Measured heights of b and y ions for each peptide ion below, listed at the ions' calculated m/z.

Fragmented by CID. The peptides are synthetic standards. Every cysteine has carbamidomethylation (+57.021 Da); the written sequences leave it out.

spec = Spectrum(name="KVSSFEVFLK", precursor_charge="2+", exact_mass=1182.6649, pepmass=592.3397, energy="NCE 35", mz_values=[228.171, 260.197, 315.203, 407.265, 506.334, 549.303, 635.376, 678.346, 777.414, 782.445, 869.477, 924.483, 956.509, 1037.567, 1055.577], intensity_values=[0.05, 0.03, 0.01, 0.08, 0.11, 0.02, 0.04, 0.06, 0.09, 0.07, 0.11, 0.10, 1.00, 0.19, 0.57], annotation=["b(2)", "y(2)", "b(3)", "y(3)", "y(4)", "b(5)", "y(5)", "b(6)", "b(7)", "y(6)", "y(7)", "b(8)", "y(8)", "b(9)", "y(9)"])

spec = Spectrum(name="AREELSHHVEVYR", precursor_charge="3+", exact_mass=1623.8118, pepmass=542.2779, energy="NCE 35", mz_values=[175.119, 228.146, 243.619, 283.650, 338.182, 357.188, 401.714, 412.206, 437.251, 470.243, 480.736, 486.231, 513.759, 530.270, 566.293, 570.301, 594.791, 599.315, 634.823, 644.326, 665.362, 686.347, 699.344, 725.857, 802.421, 823.406, 939.480], intensity_values=[0.05, 0.03, 0.01, 0.01, 0.04, 0.04, 1.00, 0.10, 0.15, 0.12, 0.71, 0.14, 0.08, 0.47, 0.65, 0.10, 0.17, 0.08, 0.06, 0.13, 0.92, 0.17, 0.06, 0.05, 0.26, 0.91, 0.02], annotation=["y(1)", "b(2)", "b(4)++", "y(4)++", "y(2)", "b(3)", "y(6)++", "b(7)++", "y(3)", "y(7)++", "b(8)++", "b(4)", "y(8)++", "b(9)++", "y(4)", "y(9)++", "b(10)++", "b(5)", "y(10)++", "b(11)++", "y(5)", "b(6)", "y(11)++", "b(12)++", "y(6)", "b(7)", "y(7)"])

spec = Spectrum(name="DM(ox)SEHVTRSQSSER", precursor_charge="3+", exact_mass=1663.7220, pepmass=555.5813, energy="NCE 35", mz_values=[175.119, 263.070, 350.102, 425.212, 475.736, 478.226, 479.144, 486.714, 525.270, 530.230, 593.800, 594.259, 606.284, 616.203, 637.775, 658.321, 693.316, 701.837, 715.272, 745.812], intensity_values=[0.05, 0.05, 0.02, 0.04, 0.25, 0.07, 0.04, 0.05, 0.23, 0.04, 0.28, 0.28, 0.02, 0.05, 0.02, 0.19, 0.11, 1.00, 0.05, 0.21], annotation=["y(1)", "b(2)", "b(3)", "y(7)++", "y(8)++", "y(4)", "b(4)", "b(8)++", "y(9)++", "b(9)++", "y(10)++", "b(10)++", "y(5)", "b(5)", "b(11)++", "y(11)++", "y(6)", "y(12)++", "b(6)", "b(13)++"])

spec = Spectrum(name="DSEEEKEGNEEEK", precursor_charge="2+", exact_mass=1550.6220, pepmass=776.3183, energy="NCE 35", mz_values=[332.109, 405.198, 417.677, 461.151, 481.725, 534.241, 546.246, 590.194, 610.768, 675.289, 705.305, 718.289, 718.805, 834.348, 847.332, 904.353, 962.443, 1018.396, 1091.485, 1147.439, 1220.528, 1276.481, 1405.524], intensity_values=[0.02, 0.05, 0.02, 0.05, 0.02, 0.07, 0.02, 0.09, 0.14, 0.07, 0.40, 0.09, 1.00, 0.30, 0.12, 0.05, 0.26, 0.05, 0.21, 0.05, 0.12, 0.07, 0.12], annotation=["b(3)", "y(3)", "y(7)++", "b(4)", "y(8)++", "y(4)", "y(9)++", "b(5)", "y(10)++", "y(11)++", "y(6)", "b(6)", "y(12)++", "y(7)", "b(7)", "b(8)", "y(8)", "b(9)", "y(9)", "b(10)", "y(10)", "b(11)", "b(12)"])

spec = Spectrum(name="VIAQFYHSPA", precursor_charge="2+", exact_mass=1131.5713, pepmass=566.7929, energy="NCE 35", mz_values=[187.108, 213.160, 274.140, 284.197, 287.635, 361.169, 411.199, 412.255, 425.198, 430.227, 460.717, 473.743, 517.259, 522.269, 559.324, 574.262, 721.330, 722.387, 849.389, 859.446, 920.426, 946.478, 1033.510], intensity_values=[0.07, 0.23, 0.09, 0.09, 0.02, 0.02, 0.13, 0.11, 0.04, 0.07, 0.28, 0.13, 0.08, 0.15, 0.09, 0.08, 0.29, 0.18, 0.19, 0.12, 1.00, 0.16, 0.03], annotation=["y(2)", "b(2)", "y(3)", "b(3)", "y(5)++", "y(6)++", "y(4)", "b(4)", "y(7)++", "b(7)++", "y(8)++", "b(8)++", "y(9)++", "b(9)++", "b(5)", "y(5)", "y(6)", "b(6)", "y(7)", "b(7)", "y(8)", "b(8)", "y(9)"])

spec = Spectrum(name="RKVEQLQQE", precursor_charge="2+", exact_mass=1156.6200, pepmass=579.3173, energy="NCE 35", mz_values=[257.161, 276.119, 285.203, 321.190, 377.732, 384.272, 404.178, 441.761, 505.791, 513.314, 517.262, 641.373, 645.320, 754.457, 774.363, 873.431, 882.516, 1010.574], intensity_values=[0.03, 0.21, 0.04, 0.02, 0.03, 0.16, 0.08, 0.15, 0.73, 0.26, 0.08, 0.26, 0.08, 0.56, 0.03, 0.01, 1.00, 0.02], annotation=["b(4)++", "y(2)", "b(2)", "b(5)++", "b(6)++", "b(3)", "y(3)", "b(7)++", "b(8)++", "b(4)", "y(4)", "b(5)", "y(5)", "b(6)", "y(6)", "y(7)", "b(7)", "b(8)"])

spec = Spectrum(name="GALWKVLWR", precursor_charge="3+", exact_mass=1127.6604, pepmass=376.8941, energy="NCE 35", mz_values=[129.066, 237.645, 242.150, 328.200, 351.227, 361.198, 384.742, 428.229, 444.266, 474.282, 500.808, 573.351, 655.393], intensity_values=[0.05, 0.02, 0.03, 0.04, 0.02, 0.05, 0.03, 0.01, 0.39, 0.04, 1.00, 0.01, 0.01], annotation=["b(2)", "y(3)++", "b(3)", "b(6)++", "y(5)++", "y(2)", "b(7)++", "b(4)", "y(6)++", "y(3)", "y(7)++", "y(4)", "b(6)"])

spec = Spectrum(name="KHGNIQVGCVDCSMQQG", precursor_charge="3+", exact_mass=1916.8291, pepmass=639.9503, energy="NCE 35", mz_values=[204.098, 332.156, 339.688, 389.222, 417.733, 437.226, 463.197, 497.748, 547.282, 550.310, 604.796, 678.368, 710.260, 728.327, 777.437, 793.847, 825.287, 834.458, 857.877, 895.374, 921.906, 924.355, 1141.407, 1240.475], intensity_values=[0.06, 0.04, 0.07, 0.26, 0.03, 0.01, 0.01, 0.16, 0.22, 0.05, 0.18, 0.03, 0.04, 0.33, 0.27, 1.00, 0.07, 0.02, 0.90, 0.07, 0.02, 0.02, 0.06, 0.02], annotation=["y(2)", "y(3)", "b(6)++", "b(7)++", "b(8)++", "b(4)", "y(4)", "b(9)++", "b(10)++", "b(5)", "b(11)++", "b(6)", "y(6)", "b(13)++", "b(7)", "b(14)++", "y(7)", "b(8)", "b(15)++", "y(16)++", "b(16)++", "y(8)", "y(10)", "y(11)"])

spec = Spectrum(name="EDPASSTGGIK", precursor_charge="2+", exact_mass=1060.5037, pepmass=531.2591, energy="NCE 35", mz_values=[245.077, 317.218, 374.240, 409.224, 413.167, 466.738, 475.287, 500.199, 562.320, 649.352, 720.389, 817.441, 915.405], intensity_values=[0.05, 0.02, 0.04, 1.00, 0.01, 0.01, 0.11, 0.01, 0.25, 0.20, 0.03, 0.21, 0.01], annotation=["b(2)", "y(3)", "y(4)", "y(9)++", "b(4)", "y(10)++", "y(5)", "b(5)", "y(6)", "y(7)", "y(8)", "y(9)", "b(10)"])

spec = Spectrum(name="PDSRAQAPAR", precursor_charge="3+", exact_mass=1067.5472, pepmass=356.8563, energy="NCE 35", mz_values=[172.108, 175.119, 213.087, 228.614, 246.156, 328.162, 343.209, 385.225, 412.206, 414.246, 428.741, 447.725, 456.220, 486.254, 726.353], intensity_values=[0.02, 0.03, 0.07, 0.02, 0.01, 0.05, 0.13, 0.01, 0.01, 0.04, 0.60, 0.03, 0.01, 1.00, 0.01], annotation=["y(3)++", "y(1)", "b(2)", "b(4)++", "y(2)", "b(6)++", "y(3)", "y(7)++", "b(8)++", "y(4)", "y(8)++", "b(9)++", "b(4)", "y(9)++", "b(7)"])

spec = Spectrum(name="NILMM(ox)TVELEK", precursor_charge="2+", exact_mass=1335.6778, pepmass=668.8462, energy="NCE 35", mz_values=[228.134, 276.155, 341.218, 359.703, 389.239, 472.259, 498.741, 518.282, 555.283, 611.825, 617.350, 619.294, 718.398, 720.342, 819.410, 865.434, 948.453, 996.474, 1061.537, 1109.558, 1190.580], intensity_values=[0.18, 0.06, 0.29, 0.02, 0.12, 0.08, 0.11, 0.20, 0.68, 0.18, 0.14, 0.06, 0.22, 0.08, 0.10, 0.23, 0.06, 0.71, 0.07, 1.00, 0.15], annotation=["b(2)", "y(2)", "b(3)", "y(6)++", "y(3)", "b(4)", "y(8)++", "y(4)", "y(9)++", "y(10)++", "y(5)", "b(5)", "y(6)", "b(6)", "b(7)", "y(7)", "b(8)", "y(8)", "b(9)", "y(9)", "b(10)"])

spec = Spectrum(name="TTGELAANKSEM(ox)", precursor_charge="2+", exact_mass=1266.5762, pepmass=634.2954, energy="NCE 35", mz_values=[203.103, 260.124, 295.096, 382.128, 383.674, 389.167, 440.216, 487.251, 502.251, 510.223, 533.248, 551.772, 573.288, 583.772, 624.266, 644.325, 695.303, 758.368, 766.340, 879.424, 886.463, 973.495, 1008.467, 1065.488, 1102.537], intensity_values=[0.03, 0.01, 0.04, 0.07, 0.04, 0.12, 0.04, 0.01, 0.19, 0.17, 0.13, 0.05, 0.23, 0.04, 0.29, 0.06, 0.96, 0.06, 1.00, 0.41, 0.11, 0.13, 0.04, 0.21, 0.41], annotation=["b(2)", "b(3)", "y(2)", "y(3)", "y(7)++", "b(4)", "y(8)++", "b(10)++", "b(5)", "y(4)", "y(10)++", "b(11)++", "b(6)", "y(11)++", "y(5)", "b(7)", "y(6)", "b(8)", "y(7)", "y(8)", "b(9)", "b(10)", "y(9)", "y(10)", "b(11)"])